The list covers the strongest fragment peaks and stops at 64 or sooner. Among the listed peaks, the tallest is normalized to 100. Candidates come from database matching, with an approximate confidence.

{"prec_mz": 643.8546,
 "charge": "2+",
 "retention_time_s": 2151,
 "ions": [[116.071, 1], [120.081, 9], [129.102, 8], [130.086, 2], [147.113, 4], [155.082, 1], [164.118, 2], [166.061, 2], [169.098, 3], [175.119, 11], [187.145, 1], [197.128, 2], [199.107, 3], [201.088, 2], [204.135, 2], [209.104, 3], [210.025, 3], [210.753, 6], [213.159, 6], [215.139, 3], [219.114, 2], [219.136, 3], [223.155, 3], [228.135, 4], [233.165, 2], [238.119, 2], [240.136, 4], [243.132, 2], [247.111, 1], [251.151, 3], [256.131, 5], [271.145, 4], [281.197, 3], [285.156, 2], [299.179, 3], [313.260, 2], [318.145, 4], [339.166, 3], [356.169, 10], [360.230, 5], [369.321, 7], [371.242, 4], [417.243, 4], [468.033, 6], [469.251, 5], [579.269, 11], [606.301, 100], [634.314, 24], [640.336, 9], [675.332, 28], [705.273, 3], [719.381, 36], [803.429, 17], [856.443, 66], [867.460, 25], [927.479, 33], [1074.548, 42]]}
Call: VLFAHLPNYGR (confidence 99%)
Mods: none
Elemental formula: C61H91N17O14
Error: +1.2 ppm
Backbone bonds with an ion: 6 of 10
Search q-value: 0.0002
Taxon: Chlamydomonas reinhardtii
Precursor neutral mass: 1285.695 Da
Fragment ions:
606.301 y5
856.443 y7
1074.548 y9
719.381 y6
927.479 y8
175.119 y1
356.169 int. FAH
120.081 imm. F
213.159 b2
360.230 b3
251.151 int. HL
223.155 int. HL-CO
209.104 int. AH
219.114 int. FA

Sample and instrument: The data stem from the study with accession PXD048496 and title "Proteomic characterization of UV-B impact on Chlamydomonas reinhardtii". The specimen is from Chlamydomonas reinhardtii. Sample conditions: material: cells, membrane-enriched pellet; treatment: UV-B; time: 16 h; medium: High Salt Medium. Peptides were generated by digestion with trypsin. Acquired on Q Exactive HF.